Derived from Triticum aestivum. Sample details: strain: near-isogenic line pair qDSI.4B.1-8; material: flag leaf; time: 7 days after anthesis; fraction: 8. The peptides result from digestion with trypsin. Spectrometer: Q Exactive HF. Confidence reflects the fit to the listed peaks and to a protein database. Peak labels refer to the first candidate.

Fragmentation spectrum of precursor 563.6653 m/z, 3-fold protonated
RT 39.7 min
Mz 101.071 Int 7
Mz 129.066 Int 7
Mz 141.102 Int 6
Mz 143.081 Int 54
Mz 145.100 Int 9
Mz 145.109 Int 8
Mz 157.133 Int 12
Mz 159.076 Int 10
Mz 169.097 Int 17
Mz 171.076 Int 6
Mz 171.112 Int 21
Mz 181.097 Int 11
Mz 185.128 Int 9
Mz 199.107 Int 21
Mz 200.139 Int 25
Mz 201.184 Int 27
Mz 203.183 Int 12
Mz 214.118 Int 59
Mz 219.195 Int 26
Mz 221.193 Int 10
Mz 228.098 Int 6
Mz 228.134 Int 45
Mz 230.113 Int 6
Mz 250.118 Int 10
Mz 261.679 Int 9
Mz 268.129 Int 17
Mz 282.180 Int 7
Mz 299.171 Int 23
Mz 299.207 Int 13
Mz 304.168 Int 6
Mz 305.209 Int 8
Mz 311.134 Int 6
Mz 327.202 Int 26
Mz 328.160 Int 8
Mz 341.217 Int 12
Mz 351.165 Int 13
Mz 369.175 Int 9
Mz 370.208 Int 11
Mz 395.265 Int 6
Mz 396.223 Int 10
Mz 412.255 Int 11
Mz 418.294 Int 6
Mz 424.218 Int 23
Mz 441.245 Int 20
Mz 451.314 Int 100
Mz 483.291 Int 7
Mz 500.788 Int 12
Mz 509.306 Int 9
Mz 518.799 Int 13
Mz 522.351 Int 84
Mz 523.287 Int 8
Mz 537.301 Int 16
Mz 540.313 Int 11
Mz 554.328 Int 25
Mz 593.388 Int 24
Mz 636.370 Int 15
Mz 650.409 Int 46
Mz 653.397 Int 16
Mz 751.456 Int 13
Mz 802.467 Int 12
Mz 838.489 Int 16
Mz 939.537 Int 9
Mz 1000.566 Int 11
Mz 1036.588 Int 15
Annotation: 101.071 [GA-CO internal]; 129.066 [GA internal]; 143.081 [b2]; 157.133 [AL-CO internal]; 159.076 [TG internal]; 171.112 [PT-CO internal]; 181.097 [PT-H2O internal]; 185.128 [AL internal]; 199.107 [PT internal]; 200.139 [LN-CO internal]; 214.118 [b3]; 228.134 [LN internal]; 230.113 [TGA internal]; 261.679 [y2(2+)]; 299.171 [ALN internal]; 299.207 [a4]; 305.209 [intact tag]; 327.202 [b4]; 341.217 [LNI internal]; 370.208 [AALN internal]; 412.255 [ALNI internal]; 424.218 [b5-NH3]; 441.245 [b5]; 451.314 [y1]; 518.799 [y8(2+)]; 522.351 [y2]; 537.301 [b6-NH3]; 554.328 [b6]; 593.388 [y3]; 636.370 [b7-NH3]; 650.409 [y4]; 653.397 [b7]; 751.456 [y5]; 838.489 [y6]; 939.537 [y7]; 1036.588 [y8]
What it could be:
  AAALNIVPTSTGAAK(itraq8) (prob. 99%)
Theoretical neutral mass: 1687.9775 Da
Cleavages seen: 13 of 14
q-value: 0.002
Residues the ladder does not order: none